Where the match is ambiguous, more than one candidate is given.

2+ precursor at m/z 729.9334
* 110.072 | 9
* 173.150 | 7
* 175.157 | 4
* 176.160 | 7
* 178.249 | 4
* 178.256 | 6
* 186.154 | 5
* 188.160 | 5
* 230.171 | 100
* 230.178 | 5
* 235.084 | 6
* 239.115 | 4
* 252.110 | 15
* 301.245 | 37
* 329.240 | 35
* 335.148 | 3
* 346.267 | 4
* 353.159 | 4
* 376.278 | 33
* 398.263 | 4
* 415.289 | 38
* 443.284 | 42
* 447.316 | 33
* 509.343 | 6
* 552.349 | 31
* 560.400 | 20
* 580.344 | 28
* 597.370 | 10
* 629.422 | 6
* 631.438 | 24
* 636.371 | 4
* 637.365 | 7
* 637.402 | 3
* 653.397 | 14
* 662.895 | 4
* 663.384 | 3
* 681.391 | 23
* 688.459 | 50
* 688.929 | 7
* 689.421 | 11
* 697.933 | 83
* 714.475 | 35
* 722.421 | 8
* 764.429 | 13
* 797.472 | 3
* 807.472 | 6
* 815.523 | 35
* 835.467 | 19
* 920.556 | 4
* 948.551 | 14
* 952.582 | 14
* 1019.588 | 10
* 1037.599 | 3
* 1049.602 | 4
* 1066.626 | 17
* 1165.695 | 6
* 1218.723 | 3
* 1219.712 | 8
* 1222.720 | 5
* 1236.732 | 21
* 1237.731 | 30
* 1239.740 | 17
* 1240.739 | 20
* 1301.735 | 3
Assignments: 376.278 (y1), 447.316 (y2), 560.400 (y3), 631.438 (y4), 329.240 (b1), 443.284 (b2), 580.344 (b3), 681.391 (b4), 714.475 (y5-CH4SO), 815.523 (y6-CH4SO), 952.582 (y7-CH4SO), 1066.626 (y8-CH4SO), 663.384 (b4-H2O), 764.429 (b5-CH4SO), 835.467 (b6-CH4SO), 948.551 (b7-CH4SO), 1019.588 (b8-CH4SO), 301.245 (a1), 415.289 (a2), 552.349 (a3), 653.397 (a4), 697.933 (p-CH4SO^2+), 335.148 (internal NHT-H2O), 353.159 (internal NHT), 110.072 (immonium H), 230.171 (cleaved tag)
Suggested sequence: (tmt)-VNHTM(ox)ALAK(tmt)
How sure: secure, 99%
Formula: C58[13C]8H113N15[15N]2O17S | Precursor mass error: +6.3 ppm | Bond coverage: 8 of 8 | Measured neutral mass: 1457.852 Da | Order taken from the database: none

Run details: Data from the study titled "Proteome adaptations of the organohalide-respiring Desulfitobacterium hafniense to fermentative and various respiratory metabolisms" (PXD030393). organism=Desulfitobacterium hafniense DCB-2. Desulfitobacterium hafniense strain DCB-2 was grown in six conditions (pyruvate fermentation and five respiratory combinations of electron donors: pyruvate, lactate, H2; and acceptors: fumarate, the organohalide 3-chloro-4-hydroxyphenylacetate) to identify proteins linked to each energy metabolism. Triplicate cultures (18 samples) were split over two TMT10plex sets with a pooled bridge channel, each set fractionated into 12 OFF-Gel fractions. Experimental condition: strain: DCB-2; material: cells; extract: OFF-Gel peptide fraction; fraction: 12. The protein sample was treated with trypsin for digestion. MS/MS on Orbitrap Fusion Lumos, fragmentation by HCD.